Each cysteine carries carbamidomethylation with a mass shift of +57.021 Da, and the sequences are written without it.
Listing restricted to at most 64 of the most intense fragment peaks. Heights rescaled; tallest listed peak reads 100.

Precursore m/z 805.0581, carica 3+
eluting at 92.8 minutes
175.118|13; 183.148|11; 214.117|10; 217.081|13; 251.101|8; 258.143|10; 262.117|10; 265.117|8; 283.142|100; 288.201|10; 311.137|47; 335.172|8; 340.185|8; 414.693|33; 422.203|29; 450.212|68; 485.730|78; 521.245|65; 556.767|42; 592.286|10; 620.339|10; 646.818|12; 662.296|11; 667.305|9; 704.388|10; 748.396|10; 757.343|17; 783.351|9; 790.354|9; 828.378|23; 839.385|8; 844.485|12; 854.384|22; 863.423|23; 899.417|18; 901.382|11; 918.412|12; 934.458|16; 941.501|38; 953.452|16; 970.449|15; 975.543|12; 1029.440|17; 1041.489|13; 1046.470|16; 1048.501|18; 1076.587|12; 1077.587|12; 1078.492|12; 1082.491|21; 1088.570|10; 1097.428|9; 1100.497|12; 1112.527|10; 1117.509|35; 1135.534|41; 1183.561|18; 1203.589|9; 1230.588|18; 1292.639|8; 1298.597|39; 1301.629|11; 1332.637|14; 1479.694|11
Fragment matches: {"214.117": "internal AAA", "258.143": "y2-NH3", "414.693": "b8++", "450.212": "b9++", "485.730": "b10++", "521.245": "b11++", "556.767": "b12++", "592.286": "b13++", "662.296": "y5", "757.343": "b7", "790.354": "y6", "828.378": "b8", "899.417": "b9", "901.382": "y7-NH3", "918.412": "y7", "970.449": "b10", "1029.440": "y8-NH3", "1041.489": "b11", "1046.470": "y8", "1112.527": "b12", "1117.509": "y9", "1183.561": "b13", "1230.588": "y10", "1301.629": "y11"}
Peptide: RAEEEAAAAAAAALAQQQEEEQK
Assignment confidence: 0.99
Other contenders: -
Chemical formula: C98H161N31O40; Precursor error: +0.3 ppm; Share of listed intensity explained: 45%; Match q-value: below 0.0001; Protein match: GRB10 interacting GYF protein 2 (GIGYF2, A0A671Z0I3); Position in protein: 921-943; Protein's organism: Sparus aurata; Measured neutral mass: 2412.152 Da; Residues the ladder does not order: R1-A7, E19-K23

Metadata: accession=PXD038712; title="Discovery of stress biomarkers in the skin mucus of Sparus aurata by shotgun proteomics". Sample origin: Sparus aurata. The sample: material: skin mucus; treatment: hypoxia. Proteins were subjected to digestion with trypsin. Mass spectrometer used: Q Exactive.